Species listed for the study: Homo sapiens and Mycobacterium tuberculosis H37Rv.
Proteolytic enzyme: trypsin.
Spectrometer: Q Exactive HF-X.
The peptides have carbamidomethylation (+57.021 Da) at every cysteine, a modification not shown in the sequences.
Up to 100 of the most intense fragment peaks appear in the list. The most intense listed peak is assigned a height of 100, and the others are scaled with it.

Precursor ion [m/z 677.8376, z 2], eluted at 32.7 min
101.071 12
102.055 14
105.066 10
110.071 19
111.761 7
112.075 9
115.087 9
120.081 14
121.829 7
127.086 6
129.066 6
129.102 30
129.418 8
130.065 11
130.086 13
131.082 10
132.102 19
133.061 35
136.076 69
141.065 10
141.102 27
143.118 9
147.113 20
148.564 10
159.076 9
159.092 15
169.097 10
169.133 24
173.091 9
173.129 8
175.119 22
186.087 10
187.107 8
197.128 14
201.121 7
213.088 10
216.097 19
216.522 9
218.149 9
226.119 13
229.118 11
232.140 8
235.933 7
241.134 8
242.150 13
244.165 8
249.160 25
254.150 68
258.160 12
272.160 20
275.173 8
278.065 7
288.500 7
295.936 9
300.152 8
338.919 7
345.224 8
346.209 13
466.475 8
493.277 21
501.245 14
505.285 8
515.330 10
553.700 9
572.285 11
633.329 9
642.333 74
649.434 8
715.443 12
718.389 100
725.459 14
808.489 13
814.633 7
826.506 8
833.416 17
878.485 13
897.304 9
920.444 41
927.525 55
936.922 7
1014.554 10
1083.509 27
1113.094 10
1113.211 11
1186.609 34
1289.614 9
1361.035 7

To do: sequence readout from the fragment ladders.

Given a precursor m/z of 677.8376 and a charge of 2+, the neutral mass equals 1353.661 Da.

From a start of water plus a proton (19.018), the y ions read from the C-terminal end:
y1 147.113: +128.095 = K
y2 218.149: +71.036 = A
y3 346.209: +128.060 = Q
y4 493.277: +147.068 = F
y6 718.389: +225.112 = perhaps P + Q (order unknown)
y7 833.416: +115.027 = D
y8 920.444: +87.028 = S
y9 1083.509: +163.065 = Y
Beyond the last y ion, up to the whole peptide (MH+): 271.16 = residues not identified by this step

Starting from a proton (1.007), the b series reads from the N-terminus:
b2 159.076: +158.069 = perhaps A + S, or G + T (order unknown)
b3 272.160: +113.084 = L/I

So far the sequence reads [gap 158.069]LYSD[gap 225.112]FQAK, with masses in place of the unread parts. Mass does not tell L from I, so L stands for either.

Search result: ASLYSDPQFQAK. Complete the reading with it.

158.069 Da is AS, whose residues add up to 158.069.
225.112 Da is PQ, whose residues add up to 225.111.
Whole peptide: calculated 1353.656 Da, measured 1353.661.

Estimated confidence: very strong
Annotated peaks: {"101.071": "Imm-Q", "120.081": "Imm-F", "129.102": "y1-H2O", "130.086": "y1-NH3", "131.082": "a2", "136.076": "Imm-Y", "141.065": "b2-H2O", "147.113": "y1", "159.076": "b2", "201.121": "y2-NH3", "218.149": "y2", "244.165": "a3", "254.150": "b3-H2O", "272.160": "b3", "346.209": "y3", "493.277": "y4", "501.245": "PQFQ internal", "572.285": "PQFQA internal", "718.389": "y6", "833.416": "y7", "920.444": "y8", "1083.509": "y9"}